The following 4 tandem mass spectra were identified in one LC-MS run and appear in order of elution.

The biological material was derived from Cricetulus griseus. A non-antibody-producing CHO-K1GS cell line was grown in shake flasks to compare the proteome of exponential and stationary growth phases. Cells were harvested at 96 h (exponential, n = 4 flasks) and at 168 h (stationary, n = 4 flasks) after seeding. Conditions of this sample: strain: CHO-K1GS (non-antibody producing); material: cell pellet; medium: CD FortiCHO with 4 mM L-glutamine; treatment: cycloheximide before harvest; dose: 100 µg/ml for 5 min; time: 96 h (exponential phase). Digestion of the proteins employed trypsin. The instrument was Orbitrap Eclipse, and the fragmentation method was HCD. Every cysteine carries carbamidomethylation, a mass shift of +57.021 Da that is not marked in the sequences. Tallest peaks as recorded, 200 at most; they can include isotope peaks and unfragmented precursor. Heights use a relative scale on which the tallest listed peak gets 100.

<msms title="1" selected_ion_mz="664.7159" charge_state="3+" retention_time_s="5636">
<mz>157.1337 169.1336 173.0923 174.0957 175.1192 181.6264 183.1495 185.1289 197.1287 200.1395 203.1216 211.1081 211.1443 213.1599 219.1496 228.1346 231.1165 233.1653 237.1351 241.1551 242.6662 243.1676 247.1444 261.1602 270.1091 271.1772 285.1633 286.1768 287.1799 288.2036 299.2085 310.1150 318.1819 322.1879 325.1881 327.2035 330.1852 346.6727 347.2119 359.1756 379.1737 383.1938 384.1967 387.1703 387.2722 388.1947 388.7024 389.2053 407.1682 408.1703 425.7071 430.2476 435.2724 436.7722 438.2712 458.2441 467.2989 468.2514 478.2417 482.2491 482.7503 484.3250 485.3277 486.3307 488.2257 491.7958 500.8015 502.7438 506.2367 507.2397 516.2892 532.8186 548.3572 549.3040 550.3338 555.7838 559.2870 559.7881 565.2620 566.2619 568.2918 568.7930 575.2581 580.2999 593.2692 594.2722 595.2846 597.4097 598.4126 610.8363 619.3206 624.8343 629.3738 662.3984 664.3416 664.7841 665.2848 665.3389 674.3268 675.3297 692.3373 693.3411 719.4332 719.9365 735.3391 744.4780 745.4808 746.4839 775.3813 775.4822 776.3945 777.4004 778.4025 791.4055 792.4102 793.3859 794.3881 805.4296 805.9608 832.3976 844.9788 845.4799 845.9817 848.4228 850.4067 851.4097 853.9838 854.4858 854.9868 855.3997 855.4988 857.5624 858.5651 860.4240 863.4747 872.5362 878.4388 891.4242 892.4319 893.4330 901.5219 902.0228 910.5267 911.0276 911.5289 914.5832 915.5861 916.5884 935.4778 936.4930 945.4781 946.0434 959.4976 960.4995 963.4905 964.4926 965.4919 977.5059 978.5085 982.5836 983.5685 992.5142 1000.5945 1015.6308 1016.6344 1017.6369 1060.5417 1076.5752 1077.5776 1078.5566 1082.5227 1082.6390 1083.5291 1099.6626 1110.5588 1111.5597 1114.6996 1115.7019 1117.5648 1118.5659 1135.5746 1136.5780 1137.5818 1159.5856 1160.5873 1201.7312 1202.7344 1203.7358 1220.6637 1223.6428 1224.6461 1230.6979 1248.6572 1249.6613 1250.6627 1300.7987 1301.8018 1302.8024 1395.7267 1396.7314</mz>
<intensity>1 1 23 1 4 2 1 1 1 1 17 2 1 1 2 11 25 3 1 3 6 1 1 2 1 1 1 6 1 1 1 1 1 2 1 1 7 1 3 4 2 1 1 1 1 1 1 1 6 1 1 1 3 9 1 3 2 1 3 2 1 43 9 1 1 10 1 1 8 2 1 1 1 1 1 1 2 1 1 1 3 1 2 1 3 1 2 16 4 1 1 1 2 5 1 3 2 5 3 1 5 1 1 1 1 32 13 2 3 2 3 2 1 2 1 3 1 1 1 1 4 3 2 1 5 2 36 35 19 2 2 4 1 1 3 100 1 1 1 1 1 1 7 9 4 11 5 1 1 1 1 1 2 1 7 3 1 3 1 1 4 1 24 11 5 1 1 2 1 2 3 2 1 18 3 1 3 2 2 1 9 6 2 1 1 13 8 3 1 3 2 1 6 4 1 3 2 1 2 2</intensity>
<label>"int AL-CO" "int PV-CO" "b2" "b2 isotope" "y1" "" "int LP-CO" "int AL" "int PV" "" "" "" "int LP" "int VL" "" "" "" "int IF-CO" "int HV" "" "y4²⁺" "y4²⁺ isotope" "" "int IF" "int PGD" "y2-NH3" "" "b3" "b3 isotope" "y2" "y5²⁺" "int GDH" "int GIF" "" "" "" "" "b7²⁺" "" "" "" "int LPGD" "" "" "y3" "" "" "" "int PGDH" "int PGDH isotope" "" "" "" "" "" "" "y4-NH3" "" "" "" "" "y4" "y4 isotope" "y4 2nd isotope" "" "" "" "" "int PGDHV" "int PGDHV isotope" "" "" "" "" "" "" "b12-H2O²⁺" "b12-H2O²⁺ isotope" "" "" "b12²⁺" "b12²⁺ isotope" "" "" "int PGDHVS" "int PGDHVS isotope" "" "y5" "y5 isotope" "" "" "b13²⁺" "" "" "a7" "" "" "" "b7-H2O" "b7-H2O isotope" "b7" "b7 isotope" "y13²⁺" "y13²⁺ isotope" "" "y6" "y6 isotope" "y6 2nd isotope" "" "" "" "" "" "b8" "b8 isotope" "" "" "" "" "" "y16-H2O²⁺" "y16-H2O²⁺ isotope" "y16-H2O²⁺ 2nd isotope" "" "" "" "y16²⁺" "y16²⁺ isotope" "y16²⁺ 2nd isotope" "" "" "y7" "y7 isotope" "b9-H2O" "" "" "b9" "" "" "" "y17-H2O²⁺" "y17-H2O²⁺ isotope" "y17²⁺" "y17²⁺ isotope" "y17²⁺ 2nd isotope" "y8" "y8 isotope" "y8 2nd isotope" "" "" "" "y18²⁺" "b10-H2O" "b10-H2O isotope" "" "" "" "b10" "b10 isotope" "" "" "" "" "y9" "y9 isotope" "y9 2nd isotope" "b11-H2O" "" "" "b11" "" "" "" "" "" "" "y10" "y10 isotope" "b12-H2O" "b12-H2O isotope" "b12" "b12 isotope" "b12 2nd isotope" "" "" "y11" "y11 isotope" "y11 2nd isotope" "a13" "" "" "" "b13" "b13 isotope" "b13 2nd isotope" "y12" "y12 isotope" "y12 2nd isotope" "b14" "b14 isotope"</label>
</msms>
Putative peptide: TALPGDHVSVTGIFLPVLR
Confidence in the match: 0.99
Close rivals: none close
Likely co-fragmented peptide: VMVQPINLIFR (2+), giving b2 (231.1165), y2 (322.1879), b3 (330.1852), y3 (435.2724), b4 (458.2441), y4 (548.3572), y5 (662.3984), y6 (775.4822), y7 (872.5362), y8 (1000.5945), y9 (1099.6626), y10 (1230.6979)

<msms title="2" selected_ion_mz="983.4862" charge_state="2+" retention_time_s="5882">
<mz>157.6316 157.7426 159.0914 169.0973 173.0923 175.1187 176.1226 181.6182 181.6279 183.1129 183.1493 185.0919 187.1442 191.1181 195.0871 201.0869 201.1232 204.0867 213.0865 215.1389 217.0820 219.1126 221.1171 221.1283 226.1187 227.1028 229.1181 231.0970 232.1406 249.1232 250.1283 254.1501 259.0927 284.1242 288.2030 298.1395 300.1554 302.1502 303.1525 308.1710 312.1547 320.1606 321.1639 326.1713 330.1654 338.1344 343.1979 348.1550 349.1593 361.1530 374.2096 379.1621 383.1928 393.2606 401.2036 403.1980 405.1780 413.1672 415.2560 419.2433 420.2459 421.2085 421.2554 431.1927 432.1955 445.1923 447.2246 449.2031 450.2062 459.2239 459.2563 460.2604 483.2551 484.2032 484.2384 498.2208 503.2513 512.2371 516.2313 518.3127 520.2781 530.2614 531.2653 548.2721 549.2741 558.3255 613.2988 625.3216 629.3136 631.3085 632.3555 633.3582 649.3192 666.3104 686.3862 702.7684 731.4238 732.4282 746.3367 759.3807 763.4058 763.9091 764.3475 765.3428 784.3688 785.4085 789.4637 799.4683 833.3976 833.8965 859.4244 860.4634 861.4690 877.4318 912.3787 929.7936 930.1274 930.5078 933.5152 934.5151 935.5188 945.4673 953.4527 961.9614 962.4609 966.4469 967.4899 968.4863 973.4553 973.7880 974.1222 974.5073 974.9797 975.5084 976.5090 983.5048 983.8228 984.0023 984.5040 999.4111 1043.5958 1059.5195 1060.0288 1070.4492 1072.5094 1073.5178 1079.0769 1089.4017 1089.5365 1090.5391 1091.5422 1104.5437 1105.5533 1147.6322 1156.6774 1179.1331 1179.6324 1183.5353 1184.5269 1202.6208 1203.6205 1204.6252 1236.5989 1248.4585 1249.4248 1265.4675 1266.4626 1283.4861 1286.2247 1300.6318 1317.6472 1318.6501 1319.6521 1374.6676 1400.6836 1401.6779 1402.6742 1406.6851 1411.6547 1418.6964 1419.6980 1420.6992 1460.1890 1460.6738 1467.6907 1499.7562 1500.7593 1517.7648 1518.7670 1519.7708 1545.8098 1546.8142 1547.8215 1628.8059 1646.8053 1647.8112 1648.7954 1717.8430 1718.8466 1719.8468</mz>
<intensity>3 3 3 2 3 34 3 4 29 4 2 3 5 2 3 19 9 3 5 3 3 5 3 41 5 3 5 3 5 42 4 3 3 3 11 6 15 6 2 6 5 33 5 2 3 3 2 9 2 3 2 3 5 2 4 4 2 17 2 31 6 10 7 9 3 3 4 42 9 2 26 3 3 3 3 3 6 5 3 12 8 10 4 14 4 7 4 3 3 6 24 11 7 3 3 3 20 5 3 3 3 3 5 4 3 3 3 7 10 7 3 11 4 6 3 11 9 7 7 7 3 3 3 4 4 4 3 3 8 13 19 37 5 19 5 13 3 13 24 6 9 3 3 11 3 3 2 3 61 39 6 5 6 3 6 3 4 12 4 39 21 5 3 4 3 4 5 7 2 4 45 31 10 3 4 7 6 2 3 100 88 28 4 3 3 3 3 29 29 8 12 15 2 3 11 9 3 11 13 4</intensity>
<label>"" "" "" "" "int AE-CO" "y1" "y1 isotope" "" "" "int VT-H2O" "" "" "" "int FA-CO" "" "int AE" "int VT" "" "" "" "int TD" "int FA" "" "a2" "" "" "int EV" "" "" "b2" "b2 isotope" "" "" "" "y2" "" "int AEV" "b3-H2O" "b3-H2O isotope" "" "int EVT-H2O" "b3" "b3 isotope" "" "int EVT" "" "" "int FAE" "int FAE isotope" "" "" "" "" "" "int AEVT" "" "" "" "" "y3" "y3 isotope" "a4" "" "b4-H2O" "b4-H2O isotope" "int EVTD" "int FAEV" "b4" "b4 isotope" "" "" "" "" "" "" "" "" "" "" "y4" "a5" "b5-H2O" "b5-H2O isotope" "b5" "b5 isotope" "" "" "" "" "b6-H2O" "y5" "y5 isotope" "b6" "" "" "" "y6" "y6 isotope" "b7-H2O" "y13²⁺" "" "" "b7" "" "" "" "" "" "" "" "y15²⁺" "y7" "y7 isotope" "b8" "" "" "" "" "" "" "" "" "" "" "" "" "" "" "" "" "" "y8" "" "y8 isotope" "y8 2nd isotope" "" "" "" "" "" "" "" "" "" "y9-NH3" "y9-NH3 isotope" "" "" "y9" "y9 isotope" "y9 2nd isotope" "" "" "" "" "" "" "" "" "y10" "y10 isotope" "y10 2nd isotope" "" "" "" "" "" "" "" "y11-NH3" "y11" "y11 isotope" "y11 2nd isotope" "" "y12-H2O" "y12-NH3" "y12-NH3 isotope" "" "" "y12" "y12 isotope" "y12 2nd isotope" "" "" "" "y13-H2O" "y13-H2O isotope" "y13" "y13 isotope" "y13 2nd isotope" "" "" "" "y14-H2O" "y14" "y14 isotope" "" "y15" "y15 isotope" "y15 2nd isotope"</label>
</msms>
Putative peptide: TFAEVTDLDNEVNVMLR
Confidence in the match: 0.99
Close rivals: none close

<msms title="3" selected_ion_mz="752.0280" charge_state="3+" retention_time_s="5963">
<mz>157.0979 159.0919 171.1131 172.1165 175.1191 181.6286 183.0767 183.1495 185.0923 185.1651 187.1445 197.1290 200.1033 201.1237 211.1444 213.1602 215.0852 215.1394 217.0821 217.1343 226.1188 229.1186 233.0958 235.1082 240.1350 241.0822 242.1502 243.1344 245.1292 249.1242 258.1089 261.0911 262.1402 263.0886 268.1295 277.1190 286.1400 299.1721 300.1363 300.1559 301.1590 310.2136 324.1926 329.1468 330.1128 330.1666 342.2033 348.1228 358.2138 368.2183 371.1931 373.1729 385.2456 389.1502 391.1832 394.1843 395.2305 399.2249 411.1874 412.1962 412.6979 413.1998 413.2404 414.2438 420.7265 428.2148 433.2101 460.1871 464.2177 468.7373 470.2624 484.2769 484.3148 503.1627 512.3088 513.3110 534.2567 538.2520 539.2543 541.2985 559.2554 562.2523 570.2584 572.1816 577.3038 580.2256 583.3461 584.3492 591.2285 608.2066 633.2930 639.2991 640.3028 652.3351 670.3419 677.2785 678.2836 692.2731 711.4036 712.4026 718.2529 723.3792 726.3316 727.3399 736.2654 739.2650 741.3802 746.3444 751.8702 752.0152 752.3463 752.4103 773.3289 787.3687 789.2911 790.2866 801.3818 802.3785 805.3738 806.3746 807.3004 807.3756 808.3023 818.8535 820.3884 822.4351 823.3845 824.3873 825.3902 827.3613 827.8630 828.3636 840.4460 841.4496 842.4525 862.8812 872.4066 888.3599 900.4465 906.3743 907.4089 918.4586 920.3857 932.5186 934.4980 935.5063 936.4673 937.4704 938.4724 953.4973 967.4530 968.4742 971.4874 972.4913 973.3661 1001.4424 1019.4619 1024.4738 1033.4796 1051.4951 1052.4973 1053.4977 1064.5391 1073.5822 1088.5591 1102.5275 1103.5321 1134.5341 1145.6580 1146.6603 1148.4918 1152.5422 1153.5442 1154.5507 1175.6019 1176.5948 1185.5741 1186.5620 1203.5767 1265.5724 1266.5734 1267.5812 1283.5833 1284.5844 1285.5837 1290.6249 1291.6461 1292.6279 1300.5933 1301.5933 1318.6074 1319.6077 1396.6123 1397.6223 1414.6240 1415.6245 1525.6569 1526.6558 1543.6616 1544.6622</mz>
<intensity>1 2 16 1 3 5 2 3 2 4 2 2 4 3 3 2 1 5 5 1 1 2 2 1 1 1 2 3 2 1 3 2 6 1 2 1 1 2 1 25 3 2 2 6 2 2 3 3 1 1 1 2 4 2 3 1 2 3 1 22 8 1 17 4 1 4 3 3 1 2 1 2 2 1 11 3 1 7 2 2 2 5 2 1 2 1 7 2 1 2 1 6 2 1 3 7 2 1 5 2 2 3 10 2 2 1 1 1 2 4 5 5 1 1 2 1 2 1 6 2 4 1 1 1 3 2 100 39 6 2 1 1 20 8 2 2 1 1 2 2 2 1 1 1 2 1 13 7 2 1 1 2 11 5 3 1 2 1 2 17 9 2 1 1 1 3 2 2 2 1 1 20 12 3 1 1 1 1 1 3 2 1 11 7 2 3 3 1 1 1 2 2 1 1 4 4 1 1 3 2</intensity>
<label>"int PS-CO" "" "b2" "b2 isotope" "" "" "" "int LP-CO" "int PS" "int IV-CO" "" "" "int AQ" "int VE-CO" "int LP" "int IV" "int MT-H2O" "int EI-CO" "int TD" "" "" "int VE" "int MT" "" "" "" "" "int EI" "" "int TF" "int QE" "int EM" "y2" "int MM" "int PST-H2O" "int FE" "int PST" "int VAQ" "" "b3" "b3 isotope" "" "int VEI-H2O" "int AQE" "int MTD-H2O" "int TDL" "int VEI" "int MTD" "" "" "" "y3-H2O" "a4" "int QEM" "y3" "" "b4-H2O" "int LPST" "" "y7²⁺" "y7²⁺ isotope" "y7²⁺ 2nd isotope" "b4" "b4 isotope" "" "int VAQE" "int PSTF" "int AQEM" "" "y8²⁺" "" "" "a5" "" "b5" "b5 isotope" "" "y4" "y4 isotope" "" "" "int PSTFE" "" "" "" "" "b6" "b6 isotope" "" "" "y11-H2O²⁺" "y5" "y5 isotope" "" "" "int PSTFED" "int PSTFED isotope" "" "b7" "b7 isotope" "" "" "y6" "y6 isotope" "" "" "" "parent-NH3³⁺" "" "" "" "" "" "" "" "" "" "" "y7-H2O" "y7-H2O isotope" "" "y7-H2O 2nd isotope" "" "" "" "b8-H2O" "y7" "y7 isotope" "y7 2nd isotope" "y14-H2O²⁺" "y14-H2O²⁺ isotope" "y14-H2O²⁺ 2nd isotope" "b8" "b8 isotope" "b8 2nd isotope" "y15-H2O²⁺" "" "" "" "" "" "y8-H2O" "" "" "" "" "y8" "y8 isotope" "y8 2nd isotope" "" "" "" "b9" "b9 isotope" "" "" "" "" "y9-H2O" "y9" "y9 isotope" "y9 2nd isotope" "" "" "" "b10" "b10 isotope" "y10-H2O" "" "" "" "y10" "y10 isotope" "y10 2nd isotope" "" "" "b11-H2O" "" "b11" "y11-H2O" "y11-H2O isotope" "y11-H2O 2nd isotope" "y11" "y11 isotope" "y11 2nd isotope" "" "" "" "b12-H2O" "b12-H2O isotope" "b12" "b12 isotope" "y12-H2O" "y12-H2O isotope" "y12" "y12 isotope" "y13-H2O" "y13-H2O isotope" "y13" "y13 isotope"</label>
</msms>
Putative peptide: AVEIVAQEMMTDLPSTFEDK
Confidence in the match: 0.99
Close rivals: none close

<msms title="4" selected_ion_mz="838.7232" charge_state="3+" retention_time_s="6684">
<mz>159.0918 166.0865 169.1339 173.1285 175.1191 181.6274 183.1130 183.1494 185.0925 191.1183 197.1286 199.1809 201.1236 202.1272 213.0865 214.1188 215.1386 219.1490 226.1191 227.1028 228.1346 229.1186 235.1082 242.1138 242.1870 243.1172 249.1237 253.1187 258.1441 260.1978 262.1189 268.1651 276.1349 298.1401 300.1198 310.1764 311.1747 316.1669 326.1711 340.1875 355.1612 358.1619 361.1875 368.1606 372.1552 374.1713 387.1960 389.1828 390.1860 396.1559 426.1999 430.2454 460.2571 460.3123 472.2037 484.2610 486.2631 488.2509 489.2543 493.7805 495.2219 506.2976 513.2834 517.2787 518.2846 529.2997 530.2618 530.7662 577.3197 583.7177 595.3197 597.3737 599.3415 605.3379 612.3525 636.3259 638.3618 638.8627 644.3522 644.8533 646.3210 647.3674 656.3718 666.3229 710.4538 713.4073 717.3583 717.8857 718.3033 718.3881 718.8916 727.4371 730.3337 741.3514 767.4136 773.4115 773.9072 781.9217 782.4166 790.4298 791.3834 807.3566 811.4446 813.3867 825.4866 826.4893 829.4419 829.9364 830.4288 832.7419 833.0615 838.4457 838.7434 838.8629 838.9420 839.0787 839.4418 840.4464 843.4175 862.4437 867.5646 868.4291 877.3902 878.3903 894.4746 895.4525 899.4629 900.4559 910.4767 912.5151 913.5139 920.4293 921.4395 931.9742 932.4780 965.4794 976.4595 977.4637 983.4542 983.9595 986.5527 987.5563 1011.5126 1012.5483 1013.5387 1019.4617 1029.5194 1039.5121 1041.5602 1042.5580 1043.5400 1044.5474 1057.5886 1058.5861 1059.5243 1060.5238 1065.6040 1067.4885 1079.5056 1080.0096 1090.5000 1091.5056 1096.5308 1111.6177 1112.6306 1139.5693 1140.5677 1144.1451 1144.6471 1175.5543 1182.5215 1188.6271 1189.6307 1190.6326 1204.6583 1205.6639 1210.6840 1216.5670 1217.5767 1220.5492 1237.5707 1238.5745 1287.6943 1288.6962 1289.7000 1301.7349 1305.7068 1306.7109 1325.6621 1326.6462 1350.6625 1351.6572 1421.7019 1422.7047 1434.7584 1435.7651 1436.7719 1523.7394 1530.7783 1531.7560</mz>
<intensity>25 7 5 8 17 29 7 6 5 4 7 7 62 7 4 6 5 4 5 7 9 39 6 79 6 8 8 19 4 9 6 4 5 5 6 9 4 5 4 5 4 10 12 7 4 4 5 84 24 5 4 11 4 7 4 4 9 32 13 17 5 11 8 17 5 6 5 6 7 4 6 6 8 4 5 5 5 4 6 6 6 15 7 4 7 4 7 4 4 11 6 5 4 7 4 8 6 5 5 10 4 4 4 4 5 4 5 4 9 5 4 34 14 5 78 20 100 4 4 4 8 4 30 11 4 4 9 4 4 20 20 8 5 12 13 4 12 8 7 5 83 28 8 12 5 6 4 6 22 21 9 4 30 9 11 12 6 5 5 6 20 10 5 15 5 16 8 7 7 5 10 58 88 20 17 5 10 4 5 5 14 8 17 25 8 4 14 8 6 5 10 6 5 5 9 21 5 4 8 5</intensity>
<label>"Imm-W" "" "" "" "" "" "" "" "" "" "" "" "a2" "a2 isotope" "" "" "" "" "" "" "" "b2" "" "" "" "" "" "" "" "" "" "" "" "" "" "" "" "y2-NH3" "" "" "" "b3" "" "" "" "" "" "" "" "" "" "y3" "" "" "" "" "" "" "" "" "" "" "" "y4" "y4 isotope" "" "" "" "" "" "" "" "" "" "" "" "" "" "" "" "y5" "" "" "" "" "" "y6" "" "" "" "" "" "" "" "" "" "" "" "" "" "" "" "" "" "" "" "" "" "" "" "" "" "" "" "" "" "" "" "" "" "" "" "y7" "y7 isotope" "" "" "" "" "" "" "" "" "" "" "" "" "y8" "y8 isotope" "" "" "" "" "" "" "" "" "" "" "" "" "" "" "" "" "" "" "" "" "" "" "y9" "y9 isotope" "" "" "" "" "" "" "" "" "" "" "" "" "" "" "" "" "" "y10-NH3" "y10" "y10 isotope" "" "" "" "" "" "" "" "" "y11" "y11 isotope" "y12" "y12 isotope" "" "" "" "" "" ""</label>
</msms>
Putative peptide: DLEPSDATYTALFNVCAESPWK
Confidence in the match: 0.99
Close rivals: none close
Likely co-fragmented peptide: VETGVLKPGMVVTFAPVNVTTEVK (3+), giving y5 (577.3197), b6 (599.3415), b7 (727.4371), y7 (790.4298), y9 (986.5527), b10 (1012.5483), y10 (1057.5886), b11 (1111.6177), y11 (1204.6583), b12 (1210.6840), y12 (1305.7068)